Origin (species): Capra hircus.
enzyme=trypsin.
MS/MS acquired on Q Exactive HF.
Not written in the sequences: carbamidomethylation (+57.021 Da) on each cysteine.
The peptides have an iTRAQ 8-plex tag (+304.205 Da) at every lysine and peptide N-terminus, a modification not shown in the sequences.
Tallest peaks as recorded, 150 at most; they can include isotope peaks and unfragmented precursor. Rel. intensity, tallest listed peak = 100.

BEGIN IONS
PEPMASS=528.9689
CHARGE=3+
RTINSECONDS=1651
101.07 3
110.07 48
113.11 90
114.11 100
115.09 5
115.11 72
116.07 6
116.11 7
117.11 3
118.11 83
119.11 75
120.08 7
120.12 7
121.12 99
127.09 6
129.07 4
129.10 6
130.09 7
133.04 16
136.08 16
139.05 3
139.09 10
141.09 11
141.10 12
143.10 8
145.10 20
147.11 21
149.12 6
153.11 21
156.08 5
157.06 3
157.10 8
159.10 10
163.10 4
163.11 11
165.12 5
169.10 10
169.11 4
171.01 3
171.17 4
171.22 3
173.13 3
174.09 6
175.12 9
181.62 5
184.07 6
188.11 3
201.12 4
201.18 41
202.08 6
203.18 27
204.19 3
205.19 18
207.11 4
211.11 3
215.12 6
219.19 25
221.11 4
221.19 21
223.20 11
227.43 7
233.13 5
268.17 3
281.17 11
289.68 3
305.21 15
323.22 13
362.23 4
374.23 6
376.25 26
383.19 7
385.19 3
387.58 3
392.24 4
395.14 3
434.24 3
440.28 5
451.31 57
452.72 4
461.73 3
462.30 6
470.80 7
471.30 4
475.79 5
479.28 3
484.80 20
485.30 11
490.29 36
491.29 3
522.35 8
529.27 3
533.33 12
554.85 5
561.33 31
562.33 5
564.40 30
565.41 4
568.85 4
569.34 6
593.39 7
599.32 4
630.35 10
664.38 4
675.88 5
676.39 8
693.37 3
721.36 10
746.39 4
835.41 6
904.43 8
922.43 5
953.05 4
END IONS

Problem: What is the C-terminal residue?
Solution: K, lysine.

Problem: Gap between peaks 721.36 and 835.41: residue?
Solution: Measured gap 114.05 versus residue mass 114.04: a match to asparagine (N).

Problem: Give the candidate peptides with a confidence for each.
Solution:
1. ANACNSVIK, 99%

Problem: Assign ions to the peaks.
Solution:
114.11,reporter ion
121.12,reporter ion
113.11,reporter ion
118.11,reporter ion
119.11,reporter ion
115.11,reporter ion
451.31,y1
490.29,b2
561.33,b3
564.40,y2
376.25,b1
133.04,immonium C(cam)
305.21,tag ion
533.33,a3
721.36,b4
904.43,b6-H2O
120.12,reporter ion
116.11,reporter ion
835.41,b5
462.30,a2
562.33,b3 isotope
922.43,b6
491.29,b2 isotope
693.37,a4
117.11,reporter ion

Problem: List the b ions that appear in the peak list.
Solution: b1, b2, b3, b4, b5 and b6.

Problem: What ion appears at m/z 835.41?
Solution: That's b5 at m/z 835.41, in other words the first 5 residues (ANACN), charge 1+.